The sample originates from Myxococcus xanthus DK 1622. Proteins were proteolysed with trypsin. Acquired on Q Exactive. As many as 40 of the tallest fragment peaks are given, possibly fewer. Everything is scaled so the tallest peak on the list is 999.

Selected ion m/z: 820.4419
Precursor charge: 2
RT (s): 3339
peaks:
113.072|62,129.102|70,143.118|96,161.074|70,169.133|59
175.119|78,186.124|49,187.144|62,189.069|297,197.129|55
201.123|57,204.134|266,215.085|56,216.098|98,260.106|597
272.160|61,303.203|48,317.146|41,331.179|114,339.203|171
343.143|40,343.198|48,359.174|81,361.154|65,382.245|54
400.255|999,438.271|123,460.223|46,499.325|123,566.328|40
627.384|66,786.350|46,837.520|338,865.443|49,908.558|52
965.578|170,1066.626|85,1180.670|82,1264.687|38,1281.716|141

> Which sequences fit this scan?
GMAVTNTGAPIQVPVGK, probability 90%

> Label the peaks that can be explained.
{"400.255": "y(4)", "260.106": "b(3)", "837.520": "y(8)", "189.069": "b(2)", "204.134": "y(2)", "339.203": "int(PIQ)", "965.578": "y(10)", "1281.716": "y(13)", "438.271": "int(PIQV)", "499.325": "y(5)", "331.179": "a(4)", "216.098": "int(TN)", "1066.626": "y(11)", "1180.670": "y(12)", "359.174": "b(4)", "161.074": "a(2)", "129.102": "y(1)-H2O", "627.384": "y(6)", "272.160": "int(AVT)", "169.133": "int(VP-CO)", "201.123": "int(VT)", "197.129": "int(VP)", "382.245": "y(4)-H2O", "908.558": "y(9)", "186.124": "y(2)-H2O", "303.203": "y(3)", "460.223": "b(5)", "786.350": "b(9)-NH3", "317.146": "int(TNT)", "1264.687": "y(13)-NH3"}

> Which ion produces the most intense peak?
What appears at m/z 400.255 is y(4), namely the last 4 residues (PVGK), charge 1+.

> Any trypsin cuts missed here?
No site was missed.

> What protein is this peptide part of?
ATP synthase subunit beta (atpD, Q1CX36), residues 76 to 92.

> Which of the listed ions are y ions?
y2, y3, y4, y5, y6, y8, y9, y10, y11, y12 and y13.